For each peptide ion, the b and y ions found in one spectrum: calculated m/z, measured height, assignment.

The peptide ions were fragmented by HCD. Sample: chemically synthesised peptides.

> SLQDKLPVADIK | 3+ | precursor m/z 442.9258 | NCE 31
- 147.113,490 y1
- 201.123,435 b2
- 260.197,699 y2
- 329.182,83 b3
- 375.224,95 y3
- 444.209,119 b4
- 446.261,293 y4
- 499.798,56 y9(2+)
- 545.329,213 y5
- 563.827,130 y10(2+)
- 572.304,134 b5
- 642.382,999 y6
- 685.388,178 b6
- 755.466,109 y7

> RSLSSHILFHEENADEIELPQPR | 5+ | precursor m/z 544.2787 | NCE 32
- 175.119,49 y1
- 244.140,39 b2
- 249.145,232 y4(2+)
- 272.172,129 y2
- 334.677,82 b6(2+)
- 391.219,53 b7(2+)
- 400.230,37 y3
- 444.257,34 b4
- 479.581,40 b12(3+)
- 497.283,999 y4
- 517.595,114 b13(3+)
- 541.274,113 b14(3+)
- 579.617,346 b15(3+)
- 589.825,69 b10(2+)
- 610.367,125 y5
- 622.631,151 b16(3+)
- 654.346,98 b11(2+)
- 668.347,88 b6
- 718.868,80 b12(2+)
- 739.410,143 y6
- 775.889,91 b13(2+)
- 811.408,121 b14(2+)
- 868.921,266 b15(2+)
- 933.442,421 b16(2+)

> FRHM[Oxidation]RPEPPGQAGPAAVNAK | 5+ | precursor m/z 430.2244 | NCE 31
- 147.113,324 y1
- 216.134,48 y4(2+)
- 218.150,149 y2
- 324.161,116 b7(3+)
- 332.193,395 y3
- 335.698,396 y7(2+)
- 356.512,503 b8(3+)
- 364.208,41 y8(2+)
- 372.690,41 b5(2+)
- 407.870,261 b10(3+)
- 421.216,71 b6(2+)
- 431.261,384 y4
- 441.236,69 b3
- 450.556,135 b11(3+)
- 474.235,103 b12(3+)
- 485.737,573 b7(2+)
- 502.298,455 y5
- 534.264,776 b8(2+)
- 573.336,409 y6
- 611.301,999 b10(2+)
- 670.388,250 y7
- 675.330,870 b11(2+)
- 710.849,55 b12(2+)
- 727.410,58 y8
- 739.359,407 b13(2+)

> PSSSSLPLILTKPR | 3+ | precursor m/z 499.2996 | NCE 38
- 175.119,999 y1
- 185.092,433 b2
- 272.172,524 y2
- 400.267,469 y3
- 469.313,378 y8(2+)
- 501.314,864 y4
- 559.272,643 b6
- 614.398,904 y5
- 727.482,785 y6
- 840.567,340 y7
- 937.619,878 y8

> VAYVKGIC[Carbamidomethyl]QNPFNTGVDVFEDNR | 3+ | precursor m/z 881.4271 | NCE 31
- 171.113,248 b2
- 175.119,171 y1
- 289.162,584 y2
- 334.176,481 b3
- 404.189,151 y3
- 433.245,209 b4
- 533.231,266 y4
- 561.340,85 b5
- 567.292,230 b10(2+)
- 615.819,76 b11(2+)
- 618.361,135 b6
- 680.300,589 y5
- 731.445,207 b7
- 746.374,135 b13(2+)
- 755.352,265 y13(2+)
- 779.368,406 y6
- 796.898,130 b14(2+)
- 825.409,81 b15(2+)
- 891.476,193 b8
- 894.395,999 y7
- 993.464,273 y8
- 1019.534,163 b9
- 1050.485,857 y9
- 1105.518,69 y19(2+)
- 1133.577,539 b10
- 1151.533,522 y10
- 1265.576,644 y11
- 1412.644,154 y12
- 1509.697,159 y13

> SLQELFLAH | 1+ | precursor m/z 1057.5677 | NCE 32
- 156.077,891 y1
- 201.123,142 b2
- 227.114,661 y2
- 329.182,437 b3
- 340.198,465 y3
- 458.225,999 b4
- 487.266,469 y4
- 571.309,604 b5
- 600.350,162 y5
- 718.377,403 b6
- 729.393,74 y6
- 831.461,102 b7
- 857.452,42 y7
- 902.498,54 b8

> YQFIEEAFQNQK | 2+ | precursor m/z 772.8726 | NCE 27
- 147.113,28 y1
- 275.171,32 y2
- 292.129,999 b2
- 389.214,165 y3
- 439.198,454 b3
- 497.235,6 y8(2+)
- 517.273,113 y4
- 552.282,55 b4
- 553.777,6 y9(2+)
- 627.312,14 y10(2+)
- 664.341,196 y5
- 681.324,25 b5
- 691.341,18 y11(2+)
- 735.378,220 y6
- 810.367,18 b6
- 864.421,240 y7
- 881.404,24 b7
- 993.464,493 y8
- 1028.472,13 b8
- 1106.548,290 y9
- 1156.531,4 b9
- 1253.616,599 y10
- 1270.574,3 b10
- 1381.675,6 y11
- 1398.632,3 b11

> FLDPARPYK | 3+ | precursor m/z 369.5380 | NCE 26
- 147.113,75 y1
- 261.160,57 b2
- 310.176,26 y2
- 366.214,999 y6(2+)
- 376.187,19 b3
- 407.229,71 y3
- 423.727,233 y7(2+)
- 480.269,72 y8(2+)
- 563.330,32 y4
- 634.367,118 y5
- 731.420,229 y6
- 846.447,26 y7

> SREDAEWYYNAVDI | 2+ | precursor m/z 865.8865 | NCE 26
- 247.129,227 y2
- 346.197,63 y3
- 488.210,59 b4
- 519.220,101 b8(2+)
- 559.247,63 b5
- 600.751,129 b9(2+)
- 657.773,259 b10(2+)
- 688.290,184 b6
- 693.291,999 b11(2+)
- 874.369,239 b7
- 1037.432,357 b8
- 1200.496,235 b9
- 1314.539,98 b10
- 1385.576,259 b11
- 1484.644,106 b12

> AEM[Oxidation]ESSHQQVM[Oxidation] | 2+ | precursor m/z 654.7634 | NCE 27
- 166.053,999 y1
- 201.087,136 b2
- 265.122,447 y2
- 348.122,105 b3
- 522.706,213 b9(2+)
- 554.724,251 y9(2+)
- 572.240,99 b10(2+)
- 658.298,91 y5
- 745.330,91 y6
- 832.362,171 y7
- 916.346,122 b8
- 961.404,199 y8
- 1044.405,429 b9
- 1108.440,129 y9
- 1143.474,438 b10

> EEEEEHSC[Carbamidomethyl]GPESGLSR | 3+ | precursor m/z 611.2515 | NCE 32
- 175.119,125 y1
- 259.092,198 b2
- 262.151,113 y2
- 373.196,418 y7(2+)
- 375.235,103 y3
- 401.706,48 y8(2+)
- 432.257,518 y4
- 519.289,999 y5
- 593.767,281 y11(2+)
- 648.331,454 y6
- 658.288,126 y12(2+)
- 722.810,224 y13(2+)
- 745.384,312 y7
- 787.331,415 y14(2+)
- 802.405,294 y8
- 851.852,60 y15(2+)
- 962.436,110 y9
- 1049.468,227 y10

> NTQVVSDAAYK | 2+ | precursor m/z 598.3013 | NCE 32
- 147.113,123 y1
- 216.098,295 b2
- 310.176,265 y2
- 344.156,303 b3
- 377.193,36 y7(2+)
- 381.213,118 y3
- 443.225,171 b4
- 452.250,225 y4
- 490.756,11 y9(2+)
- 541.280,15 y10(2+)
- 542.293,16 b5
- 567.277,144 y5
- 654.309,627 y6
- 753.378,999 y7
- 852.446,709 y8
- 980.505,287 y9
- 1081.552,8 y10

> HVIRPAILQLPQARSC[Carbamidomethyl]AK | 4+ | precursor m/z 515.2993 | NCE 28
- 147.113,140 y1
- 237.135,185 b2
- 253.664,34 b4(2+)
- 394.250,50 b7(2+)
- 450.793,89 b8(2+)
- 459.235,182 y8(2+)
- 570.326,51 y15(3+)
- 571.364,157 b10(2+)
- 579.806,53 y10(2+)
- 608.021,999 y16(3+)
- 614.349,64 b16(3+)
- 621.314,31 y5
- 636.348,95 y11(2+)
- 638.028,144 b17(3+)
- 641.044,565 y17(3+)
- 776.935,34 y14(2+)
- 917.462,123 y8
- 1028.636,32 b9

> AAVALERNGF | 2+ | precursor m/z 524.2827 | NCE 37
- 143.081,314 b2
- 166.086,63 y1
- 223.108,25 y2
- 242.150,410 b3
- 313.187,95 b4
- 337.151,16 y3
- 368.193,22 y6(2+)
- 403.711,3 y7(2+)
- 413.233,2 b8(2+)
- 426.271,6 b5
- 453.246,17 y8(2+)
- 493.252,184 y4
- 622.294,385 y5
- 711.415,15 b7
- 735.378,617 y6
- 806.416,999 y7
- 825.458,12 b8
- 882.479,13 b9
- 905.484,201 y8
- 976.521,30 y9